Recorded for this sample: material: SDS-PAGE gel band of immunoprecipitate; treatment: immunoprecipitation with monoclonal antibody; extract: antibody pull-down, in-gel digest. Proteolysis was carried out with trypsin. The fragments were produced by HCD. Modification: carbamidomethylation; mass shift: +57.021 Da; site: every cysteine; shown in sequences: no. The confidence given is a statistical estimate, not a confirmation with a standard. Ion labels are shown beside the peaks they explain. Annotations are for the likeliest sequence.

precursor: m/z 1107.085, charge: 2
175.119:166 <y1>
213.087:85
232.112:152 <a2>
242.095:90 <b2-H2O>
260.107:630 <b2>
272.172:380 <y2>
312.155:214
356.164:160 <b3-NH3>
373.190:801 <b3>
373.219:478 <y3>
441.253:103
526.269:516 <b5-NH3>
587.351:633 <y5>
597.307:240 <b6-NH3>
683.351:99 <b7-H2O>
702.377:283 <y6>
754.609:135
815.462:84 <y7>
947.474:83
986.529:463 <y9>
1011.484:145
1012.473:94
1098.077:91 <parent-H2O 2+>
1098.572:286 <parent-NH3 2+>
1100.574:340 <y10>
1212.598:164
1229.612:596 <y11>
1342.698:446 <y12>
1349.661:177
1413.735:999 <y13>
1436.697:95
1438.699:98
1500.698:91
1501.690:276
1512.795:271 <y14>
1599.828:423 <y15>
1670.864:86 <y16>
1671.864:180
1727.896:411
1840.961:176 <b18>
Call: QMLLGASVALENGNIDTITPR
Est. probability: 99%
PTMs: none | Theoretical neutral mass: 2212.1522 Da | Share of listed intensity explained: 79% | Bonds covered: 16 of 20 | Organism: Homo sapiens | Order taken from the database: Q1-M2, L4-G5, G13-N14, T17-I18